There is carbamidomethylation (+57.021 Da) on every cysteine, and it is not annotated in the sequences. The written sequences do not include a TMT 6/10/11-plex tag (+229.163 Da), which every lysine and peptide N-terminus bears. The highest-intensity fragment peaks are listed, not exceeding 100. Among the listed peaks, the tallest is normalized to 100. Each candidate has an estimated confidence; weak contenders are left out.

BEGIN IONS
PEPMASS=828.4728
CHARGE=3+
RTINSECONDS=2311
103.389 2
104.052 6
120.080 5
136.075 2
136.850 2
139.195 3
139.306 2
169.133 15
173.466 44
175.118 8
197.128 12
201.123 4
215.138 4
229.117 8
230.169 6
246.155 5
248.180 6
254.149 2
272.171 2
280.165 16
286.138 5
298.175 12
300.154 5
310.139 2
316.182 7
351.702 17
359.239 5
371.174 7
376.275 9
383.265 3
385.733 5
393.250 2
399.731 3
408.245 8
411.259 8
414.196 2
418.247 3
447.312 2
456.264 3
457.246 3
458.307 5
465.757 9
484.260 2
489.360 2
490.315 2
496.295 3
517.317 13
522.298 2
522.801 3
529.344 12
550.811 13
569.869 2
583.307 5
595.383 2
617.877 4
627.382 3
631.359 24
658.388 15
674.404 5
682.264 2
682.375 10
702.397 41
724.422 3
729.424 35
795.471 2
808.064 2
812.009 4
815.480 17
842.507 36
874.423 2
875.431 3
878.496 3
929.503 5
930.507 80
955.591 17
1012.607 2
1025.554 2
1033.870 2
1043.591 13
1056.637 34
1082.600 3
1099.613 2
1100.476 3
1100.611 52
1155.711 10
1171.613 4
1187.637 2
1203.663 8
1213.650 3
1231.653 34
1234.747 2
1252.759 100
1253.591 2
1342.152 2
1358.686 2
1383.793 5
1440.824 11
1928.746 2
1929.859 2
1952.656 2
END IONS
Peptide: TSVNALDLGMPVTLIAEAVLAR
Certainty: secure, 99%
Other possibilities: none found
PTMs: only the fixed ones
Molecular formula: C107[13C]4H192N27[15N]O33S
Theoretical neutral mass: 2482.4032 Da
Share of listed intensity explained: 73%
Bonds covered: 20 of 21
Source protein: 6-phosphogluconate dehydrogenase, decarboxylating (CTHT_0060270, G0SEZ8)
Protein's organism: Chaetomium thermophilum
Specificity: one end was not made by the enzyme
Peak identities: 104.052 [imm M] | 169.133 [PV-CO internal] | 175.118 [y(1)] | 197.128 [PV internal] | 201.123 [VT internal] | 215.138 [TL internal] | 229.117 [LD internal] | 230.169 [cleaved tag] | 246.155 [y(2)] | 280.165 [PVT-H2O internal] | 286.138 [DLG internal] | 298.175 [PVT internal] | 300.154 [ALD internal] | 359.239 [y(3)] | 411.259 [PVTL internal] | 414.196 [NALD internal] | 418.247 [b(2)] | 458.307 [y(4)] | 517.317 [b(3)] | 529.344 [y(5)] | 595.383 [PVTLIA internal] | 617.877 [y(12)-H2O++] | 631.359 [b(4)] | 658.388 [y(6)] | 674.404 [a(5)] | 702.397 [b(5)] | 729.424 [y(7)] | 815.480 [b(6)] | 842.507 [y(8)] | 930.507 [b(7)] | 955.591 [y(9)] | 1043.591 [b(8)] | 1056.637 [y(10)] | 1082.600 [b(9)-H2O] | 1100.611 [b(9)] | 1155.711 [y(11)] | 1203.663 [a(10)] | 1213.650 [b(10)-H2O] | 1231.653 [b(10)] | 1234.747 [y(12)-H2O] | 1252.759 [y(12)] | 1383.793 [y(13)] | 1440.824 [y(14)]

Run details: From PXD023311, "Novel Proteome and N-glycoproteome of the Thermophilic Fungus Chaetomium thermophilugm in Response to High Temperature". Species: Thermochaetoides thermophila. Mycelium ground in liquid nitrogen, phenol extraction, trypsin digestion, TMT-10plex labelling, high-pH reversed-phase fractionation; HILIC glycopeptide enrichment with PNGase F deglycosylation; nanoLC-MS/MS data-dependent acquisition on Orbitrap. Experimental condition: strain: CGMCC 3.17990; material: mycelium; medium: CCM medium; time: 3 days growth; temperature: 30, 50 and 55 °C mixed in one TMT set; fraction: 6. The digestion used trypsin. Spectra from Q Exactive Plus, fragmentation method HCD.